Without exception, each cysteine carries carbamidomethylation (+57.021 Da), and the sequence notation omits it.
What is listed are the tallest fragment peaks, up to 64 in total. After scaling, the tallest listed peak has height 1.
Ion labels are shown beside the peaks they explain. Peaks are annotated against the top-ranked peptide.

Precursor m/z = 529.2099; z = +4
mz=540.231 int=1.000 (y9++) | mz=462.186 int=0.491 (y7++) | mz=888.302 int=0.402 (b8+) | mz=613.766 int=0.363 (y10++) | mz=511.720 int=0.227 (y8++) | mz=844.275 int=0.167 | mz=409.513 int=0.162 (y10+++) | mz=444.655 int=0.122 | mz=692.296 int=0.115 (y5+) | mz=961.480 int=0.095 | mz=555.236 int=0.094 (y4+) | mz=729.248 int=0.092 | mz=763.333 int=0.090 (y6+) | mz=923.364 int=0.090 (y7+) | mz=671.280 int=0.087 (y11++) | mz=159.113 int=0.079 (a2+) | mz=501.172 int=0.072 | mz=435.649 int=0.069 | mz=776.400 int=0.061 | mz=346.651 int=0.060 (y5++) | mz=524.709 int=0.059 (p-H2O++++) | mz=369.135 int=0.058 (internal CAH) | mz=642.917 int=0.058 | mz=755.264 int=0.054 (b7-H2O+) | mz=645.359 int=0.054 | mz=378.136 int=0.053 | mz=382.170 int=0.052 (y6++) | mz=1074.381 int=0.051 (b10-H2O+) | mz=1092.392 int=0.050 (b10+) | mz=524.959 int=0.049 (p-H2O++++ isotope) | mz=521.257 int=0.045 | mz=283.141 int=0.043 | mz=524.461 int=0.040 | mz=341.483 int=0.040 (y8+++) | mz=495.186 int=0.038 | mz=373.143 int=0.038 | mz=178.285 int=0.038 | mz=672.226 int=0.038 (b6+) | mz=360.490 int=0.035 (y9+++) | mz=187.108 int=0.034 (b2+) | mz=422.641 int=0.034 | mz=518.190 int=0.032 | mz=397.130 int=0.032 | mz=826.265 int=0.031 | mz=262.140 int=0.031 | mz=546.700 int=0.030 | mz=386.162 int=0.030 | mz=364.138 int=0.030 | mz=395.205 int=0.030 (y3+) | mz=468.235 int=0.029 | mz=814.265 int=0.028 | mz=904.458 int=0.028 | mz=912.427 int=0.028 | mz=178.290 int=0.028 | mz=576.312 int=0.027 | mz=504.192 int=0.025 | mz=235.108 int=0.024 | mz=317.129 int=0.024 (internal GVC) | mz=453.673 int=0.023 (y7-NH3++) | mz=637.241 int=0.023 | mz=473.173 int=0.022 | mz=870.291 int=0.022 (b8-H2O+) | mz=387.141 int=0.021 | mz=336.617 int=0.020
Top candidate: SVVSCDTDFGVCAHCYGR, carrying an aluminium ion in place of three protons (+23.958 Da) at an undetermined site
Confidence in the match: 0.90
Source protein: DNA-directed RNA polymerase subunit beta' (rpoC, P0A8T8) | Residues: 884-901 | Organism: Escherichia coli | Neutral mass: 2112.810 Da

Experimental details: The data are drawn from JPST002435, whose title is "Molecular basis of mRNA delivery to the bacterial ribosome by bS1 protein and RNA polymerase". Sample from Escherichia coli. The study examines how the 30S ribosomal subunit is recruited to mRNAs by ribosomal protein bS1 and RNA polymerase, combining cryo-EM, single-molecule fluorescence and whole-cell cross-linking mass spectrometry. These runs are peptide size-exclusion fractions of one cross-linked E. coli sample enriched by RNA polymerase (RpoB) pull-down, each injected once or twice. Sample details: fraction: peptide SEC fraction 10. Proteins were proteolysed with trypsin. Recorded with HCD fragmentation (instrument: Orbitrap Fusion Lumos).